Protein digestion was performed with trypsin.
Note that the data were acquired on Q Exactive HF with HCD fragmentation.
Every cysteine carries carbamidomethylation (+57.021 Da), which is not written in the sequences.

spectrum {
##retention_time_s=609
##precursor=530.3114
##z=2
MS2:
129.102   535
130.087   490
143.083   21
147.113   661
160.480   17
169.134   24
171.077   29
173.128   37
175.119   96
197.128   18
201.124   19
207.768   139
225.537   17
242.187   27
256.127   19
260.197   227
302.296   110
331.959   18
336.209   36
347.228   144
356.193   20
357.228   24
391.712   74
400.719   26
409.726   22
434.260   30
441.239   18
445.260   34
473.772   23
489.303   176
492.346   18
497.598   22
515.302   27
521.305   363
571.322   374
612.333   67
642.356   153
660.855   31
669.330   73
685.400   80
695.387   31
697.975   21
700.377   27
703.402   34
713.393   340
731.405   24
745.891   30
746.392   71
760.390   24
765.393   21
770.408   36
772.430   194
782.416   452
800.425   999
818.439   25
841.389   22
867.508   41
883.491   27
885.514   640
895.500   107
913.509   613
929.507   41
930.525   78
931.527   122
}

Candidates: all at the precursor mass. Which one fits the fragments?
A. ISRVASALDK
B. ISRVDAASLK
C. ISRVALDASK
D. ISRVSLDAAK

ISRVDAASLK (B).

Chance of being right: 99%
Ion assignments:
mz,ion
129.10,y1-H2O
130.09,y1-NH3
143.08,AA internal
147.11,y1
173.13,a2
201.12,b2
242.19,y2-H2O
260.20,y2
347.23,y3
357.23,b3
391.71,b8-H2O++
400.72,b8++
473.77,y9++
489.30,y5
521.31,precursor-H2O++
571.32,b5
642.36,b6
685.40,y7-H2O
695.39,b7-H2O
703.40,y7
713.39,b7
772.43,a8
782.42,b8-H2O
800.43,b8
885.51,a9
895.50,b9-H2O
913.51,b9
929.51,y9-NH3